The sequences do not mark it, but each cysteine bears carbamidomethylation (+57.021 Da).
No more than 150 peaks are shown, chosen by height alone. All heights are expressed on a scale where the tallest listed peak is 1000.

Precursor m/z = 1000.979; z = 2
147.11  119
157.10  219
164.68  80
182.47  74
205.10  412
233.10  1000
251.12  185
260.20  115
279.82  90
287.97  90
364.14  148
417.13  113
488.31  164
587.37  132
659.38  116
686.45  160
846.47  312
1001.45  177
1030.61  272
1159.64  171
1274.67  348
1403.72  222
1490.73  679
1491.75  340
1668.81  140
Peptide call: TMMFSEDEALCVVDLLK [almost certain, 99%]
Modified residues: only the fixed ones
Molecular formula: C86H141N19O29S3
Theoretical neutral mass: 1999.9305 Da
Matched intensity: 72%
Bonds covered: 13 of 16
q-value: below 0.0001
Observed mass: 1999.943 Da
Interpreted peaks: y1+ 147.11, a2+ 205.10, b2+ 233.10, y2+ 260.20, b3+ 364.14, y4+ 488.31, y5+ 587.37, y6+ 686.45, y7+ 846.47, y9+ 1030.61, y10+ 1159.64, y11+ 1274.67, y12+ 1403.72, y13+ 1490.73

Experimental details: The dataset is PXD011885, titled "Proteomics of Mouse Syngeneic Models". Taxon: Mus musculus. Sample conditions: strain: F9; tumor type: teratocarcinoma; extract: membrane-enriched fraction. Digestion protease: trypsin. Note that the data were acquired on Q Exactive with HCD fragmentation.